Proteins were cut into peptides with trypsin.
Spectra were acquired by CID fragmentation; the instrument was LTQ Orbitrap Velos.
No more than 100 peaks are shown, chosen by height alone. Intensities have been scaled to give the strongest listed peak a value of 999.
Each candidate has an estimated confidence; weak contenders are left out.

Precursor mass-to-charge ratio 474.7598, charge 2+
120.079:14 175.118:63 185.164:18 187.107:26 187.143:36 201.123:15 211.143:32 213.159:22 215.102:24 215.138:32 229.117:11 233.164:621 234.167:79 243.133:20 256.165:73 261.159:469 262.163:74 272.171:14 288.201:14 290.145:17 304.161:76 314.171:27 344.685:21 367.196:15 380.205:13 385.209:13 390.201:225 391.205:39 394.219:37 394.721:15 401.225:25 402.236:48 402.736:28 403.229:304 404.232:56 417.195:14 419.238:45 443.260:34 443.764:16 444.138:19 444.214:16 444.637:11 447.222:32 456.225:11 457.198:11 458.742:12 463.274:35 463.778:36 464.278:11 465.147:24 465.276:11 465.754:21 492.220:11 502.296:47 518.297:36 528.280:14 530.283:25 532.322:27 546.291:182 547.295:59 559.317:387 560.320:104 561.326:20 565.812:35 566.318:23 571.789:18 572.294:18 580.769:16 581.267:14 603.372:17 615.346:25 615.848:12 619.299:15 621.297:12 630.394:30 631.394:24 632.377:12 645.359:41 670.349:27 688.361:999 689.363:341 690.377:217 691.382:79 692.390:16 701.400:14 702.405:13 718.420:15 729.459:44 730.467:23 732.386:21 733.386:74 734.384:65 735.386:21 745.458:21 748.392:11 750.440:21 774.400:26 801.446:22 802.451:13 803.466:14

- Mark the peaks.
  y1 = 175.12; y2 = 304.16; y3 = 403.23; y4 = 502.30; y5 = 559.32; y6 = 688.36; y6++ = 344.69; y7 = 801.45; y7++ = 401.23; b2 = 261.16; b3 = 390.20; b4 = 447.22; b5 = 546.29; b6 = 645.36; b7 = 774.40; y6-H2O = 670.35; b5-H2O = 528.28; a2 = 233.16; a5 = 518.30; parent-H2O++ = 465.75; int(VE-CO) = 201.12; int(LE-CO) = 215.14; int(VE) = 229.12; int(LE) = 243.13; int(GVV) = 256.17; int(EGVV) = 385.21; imm(F) = 120.08; a2 isotope = 234.17; b2 isotope = 262.16; b3 isotope = 391.21; y3 isotope = 404.23; b5 isotope = 547.30; y5 isotope = 560.32; y5 2nd isotope = 561.33; y6 isotope = 689.36; y7 isotope = 802.45

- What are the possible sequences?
  FLEGVVER, 0.99

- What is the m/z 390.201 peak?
  mz=390.201; ion=b3; description=the first 3 residues (FLE), charge 1+